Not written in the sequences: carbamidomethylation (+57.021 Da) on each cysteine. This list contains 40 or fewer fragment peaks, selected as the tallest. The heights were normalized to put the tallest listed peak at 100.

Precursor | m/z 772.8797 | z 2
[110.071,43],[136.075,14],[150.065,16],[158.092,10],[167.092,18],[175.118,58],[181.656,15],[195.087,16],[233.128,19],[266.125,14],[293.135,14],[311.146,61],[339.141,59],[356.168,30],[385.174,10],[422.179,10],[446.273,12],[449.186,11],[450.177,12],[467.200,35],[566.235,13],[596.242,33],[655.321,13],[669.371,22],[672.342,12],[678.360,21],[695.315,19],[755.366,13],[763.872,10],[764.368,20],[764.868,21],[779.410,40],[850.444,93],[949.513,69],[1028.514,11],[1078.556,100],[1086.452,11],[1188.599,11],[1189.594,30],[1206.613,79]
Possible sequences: {"GSGHQEVATTMATVR": 0.99}
Monoisotopic mass: 1543.7413 Da | Error: +2.3 ppm | Matched intensity: 81% | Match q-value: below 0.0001 | Observed mass: 1543.745 Da | Order not fixed by the main ion series: G1-G3, T10-M11, A12-V14
Interpreted peaks: 110.071 [immonium H]; 158.092 [y1-NH3]; 167.092 [GH-CO internal]; 175.118 [y1]; 195.087 [GH internal]; 266.125 [HQ internal]; 311.146 [a4]; 339.141 [b4]; 446.273 [y4]; 449.186 [b5-H2O]; 450.177 [b5-NH3]; 467.200 [b5]; 596.242 [b6]; 672.342 [y12++]; 678.360 [y6]; 695.315 [b7]; 763.872 [precursor-H2O++]; 764.368 [precursor-NH3++]; 764.868 [precursor-NH3++ isotope]; 779.410 [y7]; 850.444 [y8]; 949.513 [y9]; 1078.556 [y10]; 1188.599 [y11-H2O]; 1189.594 [y11-NH3]; 1206.613 [y11]

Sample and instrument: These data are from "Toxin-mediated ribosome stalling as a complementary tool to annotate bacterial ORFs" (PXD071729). The sample was prepared from Mycobacterium tuberculosis H37Rv. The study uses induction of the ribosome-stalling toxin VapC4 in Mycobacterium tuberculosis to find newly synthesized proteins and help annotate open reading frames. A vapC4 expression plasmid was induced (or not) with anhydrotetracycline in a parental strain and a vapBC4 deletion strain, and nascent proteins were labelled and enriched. Enzymatic digestion was performed using trypsin. Analysis was carried out on Orbitrap Eclipse.